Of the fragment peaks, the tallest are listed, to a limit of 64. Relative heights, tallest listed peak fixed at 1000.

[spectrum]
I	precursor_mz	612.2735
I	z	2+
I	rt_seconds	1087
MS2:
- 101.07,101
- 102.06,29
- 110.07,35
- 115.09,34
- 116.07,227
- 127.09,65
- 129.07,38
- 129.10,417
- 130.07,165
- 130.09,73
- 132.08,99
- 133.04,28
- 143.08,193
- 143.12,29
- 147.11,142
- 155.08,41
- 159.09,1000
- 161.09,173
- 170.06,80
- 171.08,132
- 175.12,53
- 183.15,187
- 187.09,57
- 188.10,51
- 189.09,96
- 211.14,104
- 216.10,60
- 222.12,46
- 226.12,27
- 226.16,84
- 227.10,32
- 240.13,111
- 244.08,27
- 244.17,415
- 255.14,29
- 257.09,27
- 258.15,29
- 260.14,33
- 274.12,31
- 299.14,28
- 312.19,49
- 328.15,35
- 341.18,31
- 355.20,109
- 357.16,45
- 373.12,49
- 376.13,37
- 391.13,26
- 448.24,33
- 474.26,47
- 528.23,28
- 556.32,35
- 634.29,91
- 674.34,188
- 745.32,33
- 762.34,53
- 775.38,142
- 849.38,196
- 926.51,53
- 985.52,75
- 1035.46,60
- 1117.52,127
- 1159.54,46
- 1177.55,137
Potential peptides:
1) STWSQC[+57.0215]TEPK: secure
Mods: carbamidomethylation on C6
Elemental formula: C51H78N14O19S
Precursor mass error: +2.9 ppm
Bonds covered: 7 of 9
Protein match: Transmembrane 4 L six family member 1 (TM4SF1, A0A3Q2HG69)
Position in protein: 144-153
Taxon: Equus caballus
Assigned peaks: {"101.07": "Imm-Q", "102.06": "Imm-E", "129.10": "y1-H2O", "130.09": "y1-NH3", "133.04": "Imm-C(cam)", "147.11": "y1", "159.09": "Imm-W", "161.09": "a2", "171.08": "b2-H2O", "188.10": "internal SQ-CO", "189.09": "b2", "216.10": "internal SQ", "226.16": "y2-H2O", "227.10": "internal EP", "244.17": "y2", "274.12": "internal WS", "328.15": "internal TEP", "355.20": "y3-H2O", "357.16": "b3-H2O", "373.12": "internal C[+57.0215]TE-H2O", "376.13": "internal SQC[+57.0215]", "391.13": "internal C[+57.0215]TE", "474.26": "y4", "634.29": "y5", "745.32": "y6-NH3", "762.34": "y6", "849.38": "y7", "1035.46": "y8"}

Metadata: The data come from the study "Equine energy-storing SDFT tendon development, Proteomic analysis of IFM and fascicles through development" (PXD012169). The sample derives from Equus caballus. Proteolytic enzyme: trypsin. Instrument = Q Exactive.